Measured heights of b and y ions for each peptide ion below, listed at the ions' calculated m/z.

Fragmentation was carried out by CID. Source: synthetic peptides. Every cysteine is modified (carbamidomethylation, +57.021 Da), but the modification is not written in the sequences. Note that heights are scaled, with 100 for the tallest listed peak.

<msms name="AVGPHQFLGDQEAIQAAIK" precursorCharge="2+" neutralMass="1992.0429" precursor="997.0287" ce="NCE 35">
<moz>1846.945 1733.861 1668.870 1662.823 1591.786 1531.812 1463.728 1403.753 1350.644 1279.607 1256.684 1150.564 1143.600 1086.579 1022.505 971.552 961.510 923.976 911.976 907.478 883.465 867.434 850.457 843.493 834.939 831.915 796.397 766.409 737.373 732.367 714.451 702.380 675.826 643.414 640.307 628.846 590.305 575.786 572.304 543.793 530.330 511.756 486.280 462.246 454.243 402.271 331.234 325.187</moz>
<height>3 9 2 12 9 17 38 52 22 18 50 16 87 16 61 58 45 11 100 15 32 42 64 20 18 40 12 11 38 11 23 5 14 13 5 1 20 3 5 1 19 1 1 13 2 14 6 1</height>
<ion>"b18" "b17" "y15" "b16" "b15" "y14" "b14" "y13" "b13" "b12" "y12" "b11" "y11" "y10" "b10" "y9" "y18++" "b18++" "y17++" "b9" "y16++" "b17++" "b8" "y8" "y15++" "b16++" "b15++" "y14++" "b7" "b14++" "y7" "y13++" "b13++" "y6" "b12++" "y12++" "b6" "b11++" "y11++" "y10++" "y5" "b10++" "y9++" "b5" "b9++" "y4" "y3" "b4"</ion>
</msms>

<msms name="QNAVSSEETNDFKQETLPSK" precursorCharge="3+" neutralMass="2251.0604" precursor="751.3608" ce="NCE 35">
<moz>1536.754 1450.645 1407.711 1322.550 1306.664 1192.621 1175.481 1077.594 1062.508 1060.454 1053.485 1005.487 969.968 946.411 930.525 920.434 904.900 876.918 854.376 845.364 833.402 802.430 768.881 725.826 716.321 704.359 674.372 653.836 596.814 587.278 545.329 539.301 500.246 465.766 444.282 413.214 331.198 314.146 243.109 234.145</moz>
<height>1 1 1 1 1 1 1 1 2 1 3 21 24 1 2 100 1 26 1 4 8 4 8 1 1 7 2 2 2 1 3 6 1 2 2 1 8 3 1 1</height>
<ion>"y13" "b13" "y12" "b12" "y11" "y10" "b11" "y9" "y19++" "b10" "b19++" "y18++" "y17++" "b9" "y8" "y16++" "b16++" "y15++" "b15++" "b8" "y14++" "y7" "y13++" "b13++" "b7" "y12++" "y6" "y11++" "y10++" "b6" "y5" "y9++" "b5" "y8++" "y4" "b4" "y3" "b3" "b2" "y2"</ion>
</msms>

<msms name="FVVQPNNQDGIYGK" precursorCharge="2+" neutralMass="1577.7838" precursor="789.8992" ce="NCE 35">
<moz>1432.686 1431.723 1375.664 1332.654 1233.586 1212.601 1105.527 1099.517 1042.495 1008.474 927.468 894.432 799.410 780.389 716.365 685.367 666.831 652.330 617.297 571.324 553.267 537.303 480.282 474.271 447.719 367.198 346.213 247.144</moz>
<height>2 1 5 5 11 7 100 1 3 2 4 3 1 76 2 2 11 4 14 1 12 5 2 11 1 8 6 6</height>
<ion>"b13" "y13" "b12" "y12" "y11" "b11" "y10" "b10" "b9" "y9" "b8" "y8" "b7" "y7" "y13++" "b6" "y12++" "y6" "y11++" "b5" "y10++" "y5" "y4" "b4" "y8++" "y3" "b3" "b2"</ion>
</msms>

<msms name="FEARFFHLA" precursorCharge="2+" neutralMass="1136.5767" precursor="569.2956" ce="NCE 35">
<moz>990.516 935.452 861.473 798.393 790.436 651.325 634.335 524.772 504.257 495.761 487.266 468.230 431.240 399.700 395.722 348.155 340.198 326.166 277.118 203.139</moz>
<height>1 15 4 9 1 1 1 100 2 1 1 89 23 1 1 1 4 1 1 3</height>
<ion>"y8" "b7" "y7" "b6" "y6" "b5" "y5" "b8++" "b4" "y8++" "y4" "b7++" "y7++" "b6++" "y6++" "b3" "y3" "b5++" "b2" "y2"</ion>
</msms>

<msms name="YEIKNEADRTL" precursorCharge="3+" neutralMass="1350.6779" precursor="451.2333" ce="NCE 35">
<moz>946.495 848.415 818.400 777.378 704.357 648.335 594.815 575.315 560.275 534.292 530.293 504.278 482.225 473.751 424.711 409.704 406.197 389.251 389.193 352.682 324.671 293.113 288.161 252.642 233.150 195.129 132.102</moz>
<height>1 1 2 1 1 1 28 9 1 1 100 21 1 12 11 1 3 11 11 1 1 31 6 1 1 1 2</height>
<ion>"y8" "b7" "y7" "b6" "y6" "b5" "y10++" "y5" "b9++" "b4" "y9++" "y4" "b8++" "y8++" "b7++" "y7++" "b3" "y3" "b6++" "y6++" "b5++" "b2" "y5++" "y4++" "y2" "y3++" "y1"</ion>
</msms>

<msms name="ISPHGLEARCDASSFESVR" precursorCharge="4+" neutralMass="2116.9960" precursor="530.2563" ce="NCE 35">
<moz>972.449 961.521 959.447 922.915 910.921 882.432 879.399 814.878 813.881 811.394 757.339 741.344 734.383 724.362 697.828 692.817 668.978 657.299 654.312 648.635 639.967 637.330 618.793 615.613 607.616 605.341 586.602 579.248 561.280 543.588 505.228 494.565 492.257 490.262 481.264 465.554 462.214 441.719 438.535 436.544 435.235 412.865 406.201 403.214 362.685 361.219 321.179 319.169 303.174 298.176 274.187 218.121 201.123 181.113 175.119</moz>
<height>1 2 1 1 1 1 3 24 2 4 2 89 5 23 61 3 10 8 43 5 32 46 12 8 6 5 54 1 4 11 5 31 9 100 4 46 4 2 3 23 5 28 11 2 29 63 1 42 4 2 6 1 8 5 10</height>
<ion>"b18++" "b9" "y17++" "b17++" "y16++" "y8" "b16++" "b15++" "y14++" "y7" "y13++" "b14++" "b7" "y6" "b13++" "y12++" "y18+++" "y11++" "b12++" "b18+++" "y17+++" "y5" "b11++" "b17+++" "y16+++" "b6" "b16+++" "y10++" "b10++" "b15+++" "y13+++" "b14+++" "b5" "y4" "b9++" "b13+++" "y12+++" "y8++" "y11+++" "b12+++" "b4" "b11+++" "y7++" "b8++" "y6++" "y3" "b9+++" "y5++" "b6++" "b3" "y2" "b4++" "b2" "y3++" "y1"</ion>
</msms>

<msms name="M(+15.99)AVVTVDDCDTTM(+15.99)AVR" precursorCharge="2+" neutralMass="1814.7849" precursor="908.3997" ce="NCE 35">
<moz>1668.757 1641.680 1597.720 1542.612 1498.651 1471.575 1399.583 1324.540 1298.535 1223.492 1199.467 1122.444 1084.440 1007.417 969.413 847.387 809.382 799.363 749.829 732.360 700.295 694.355 649.771 617.333 600.237 593.308 542.724 518.264 492.260 485.210 417.217 345.224 318.148 274.187</moz>
<height>1 21 3 3 47 4 72 2 32 4 100 5 19 3 16 7 11 8 4 7 2 10 2 8 3 8 1 6 5 1 11 4 20 1</height>
<ion>"y15" "b15" "y14" "b14" "y13" "b13" "y12" "b12" "y11" "b11" "y10" "b10" "y9" "b9" "y8" "b8" "y7" "y14++" "y13++" "b7" "y12++" "y6" "y11++" "b6" "y10++" "y5" "y9++" "b5" "y4" "y8++" "b4" "y3" "b3" "y2"</ion>
</msms>

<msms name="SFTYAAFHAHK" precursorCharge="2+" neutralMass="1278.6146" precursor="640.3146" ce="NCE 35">
<moz>1192.590 1133.516 1045.521 996.457 944.474 925.420 788.361 781.410 710.373 596.799 570.256 567.262 523.264 499.219 492.268 472.741 463.214 391.209 355.209 336.155 320.172 284.172 235.108</moz>
<height>1 39 40 31 48 24 4 76 73 12 6 19 100 3 35 21 8 4 17 21 2 11 13</height>
<ion>"y10" "b10" "y9" "b9" "y8" "b8" "b7" "y7" "y6" "y10++" "b5" "b10++" "y9++" "b4" "y4" "y8++" "b8++" "y7++" "y3" "b3" "y5++" "y2" "b2"</ion>
</msms>